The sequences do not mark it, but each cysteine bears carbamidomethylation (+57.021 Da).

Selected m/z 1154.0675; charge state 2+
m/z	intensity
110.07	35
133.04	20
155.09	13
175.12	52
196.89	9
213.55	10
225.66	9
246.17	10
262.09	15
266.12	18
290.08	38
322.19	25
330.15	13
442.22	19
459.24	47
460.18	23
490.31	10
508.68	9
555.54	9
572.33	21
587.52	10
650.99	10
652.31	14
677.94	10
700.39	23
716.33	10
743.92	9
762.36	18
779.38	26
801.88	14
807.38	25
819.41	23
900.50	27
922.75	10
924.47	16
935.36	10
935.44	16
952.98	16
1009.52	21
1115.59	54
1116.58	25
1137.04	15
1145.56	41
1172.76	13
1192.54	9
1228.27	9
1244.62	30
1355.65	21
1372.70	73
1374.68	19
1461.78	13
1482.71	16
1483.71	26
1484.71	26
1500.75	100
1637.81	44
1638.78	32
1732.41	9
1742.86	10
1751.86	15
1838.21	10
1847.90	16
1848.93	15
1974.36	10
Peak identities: {"H immonium": 110.07, "a1": 133.04, "y1": 175.12, "a2": 262.09, "internal HQ": 266.12, "b2": 290.08, "y2": 322.19, "y3-NH3": 442.22, "y3": 459.24, "b4": 460.18, "y4": 572.33, "b6-H2O": 652.31, "y5": 700.39, "a7": 779.38, "b7": 807.38, "y13++": 819.41, "y7": 900.50, "y15++": 924.47, "b8": 935.44, "y16++": 952.98, "y17++": 1009.52, "y9": 1115.59, "precursor-NH3++": 1145.56, "b10": 1192.54, "y10": 1244.62, "y11-NH3": 1355.65, "y11": 1372.70, "y12-NH3": 1483.71, "y12-NH3 iso1": 1484.71, "y12": 1500.75, "y13": 1637.81}
Candidates, best first:
#1 CELGPLHQQESQSLQLHFR (high, 99%)
PTMs: only the fixed ones; Molecular formula: C99H155N31O31S; Theoretical neutral mass: 2306.1226 Da; Precursor error: -0.9 ppm; Explained intensity: 69%; Backbone bonds with an ion: 14 of 18; Source protein: Integrin alpha-5 (ITGA5, P08648); Taxon: Homo sapiens; Neutral mass: 2306.120 Da

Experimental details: Organism of origin: Homo sapiens. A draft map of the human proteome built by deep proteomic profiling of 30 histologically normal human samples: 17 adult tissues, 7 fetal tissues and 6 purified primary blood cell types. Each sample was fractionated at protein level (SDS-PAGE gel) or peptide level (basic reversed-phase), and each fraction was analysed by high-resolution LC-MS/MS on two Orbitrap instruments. Conditions of this sample: clinical group: histologically normal; time: adult; material: urinary bladder; extract: basic reversed-phase peptide fractionation; method: basic reversed-phase fractionation, LTQ Orbitrap Elite; fraction: 14. Digestion of the proteins employed trypsin. Fragmentation | HCD.